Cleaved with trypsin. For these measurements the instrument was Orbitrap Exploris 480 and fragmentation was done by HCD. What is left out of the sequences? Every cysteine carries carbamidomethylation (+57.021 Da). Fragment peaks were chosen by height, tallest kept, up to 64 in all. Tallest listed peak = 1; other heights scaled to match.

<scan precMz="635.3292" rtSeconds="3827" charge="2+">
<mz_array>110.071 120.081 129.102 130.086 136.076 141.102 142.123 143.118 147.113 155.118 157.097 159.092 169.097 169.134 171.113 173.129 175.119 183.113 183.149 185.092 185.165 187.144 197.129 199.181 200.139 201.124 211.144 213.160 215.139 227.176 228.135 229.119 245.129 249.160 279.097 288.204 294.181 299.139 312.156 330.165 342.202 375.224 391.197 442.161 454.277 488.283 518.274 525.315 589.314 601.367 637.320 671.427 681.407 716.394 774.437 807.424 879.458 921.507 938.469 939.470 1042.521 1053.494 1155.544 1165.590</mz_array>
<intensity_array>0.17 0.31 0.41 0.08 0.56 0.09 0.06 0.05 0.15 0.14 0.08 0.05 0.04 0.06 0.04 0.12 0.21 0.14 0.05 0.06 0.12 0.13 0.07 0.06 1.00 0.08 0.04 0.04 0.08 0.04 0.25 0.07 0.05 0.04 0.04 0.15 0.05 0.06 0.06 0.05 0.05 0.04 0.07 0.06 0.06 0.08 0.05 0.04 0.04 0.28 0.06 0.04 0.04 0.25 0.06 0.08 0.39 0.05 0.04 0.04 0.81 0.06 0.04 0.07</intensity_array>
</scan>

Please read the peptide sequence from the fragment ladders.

Precursor record: m/z 635.3292 | charge 2+ | neutral mass 1268.644 Da.

y series, read from the C-terminus, starting from water plus a proton (19.018):
y1 175.119: +156.101 = R
y2 288.204: +113.085 = L/I
y4 488.283: +200.079 = a mass that would fit A + E
y5 601.367: +113.084 = L/I
y6 716.394: +115.027 = D
y7 879.458: +163.064 = Y
y8 1042.521: +163.063 = Y
Delta (MH+ - last y): 227.13 = a mass that would fit A + R, or L/I + N, or Q + V

For the b series, read from the N-terminus and start from a proton (1.007):
b2 228.135: +227.128 = a mass that would fit A + R, or L/I + N, or Q + V
b3 391.197: +163.062 = Y

Together the steps give (227.128 Da)YYDL(200.079 Da)LR, with each open stretch written as its mass. L stands for leucine or isoleucine, which have the same mass.

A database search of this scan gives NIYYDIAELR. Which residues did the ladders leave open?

- NI: calculated 227.127, observed 227.128
- AE: calculated 200.080, observed 200.079
Its calculated mass is 1268.640 Da, and the precursor gives 1268.644.

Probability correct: 0.99
Assignments: 200.139 a2+, 1042.521 y8+, 136.076 immonium Y, 879.458 y7+, 601.367 y5+, 228.135 b2+, 716.394 y6+, 175.119 y1+, 288.204 y2+, 488.283 y4+, 201.124 internal-DI-CO, 229.119 internal-DI, 391.197 b3+, 442.161 internal-YYD, 279.097 internal-YD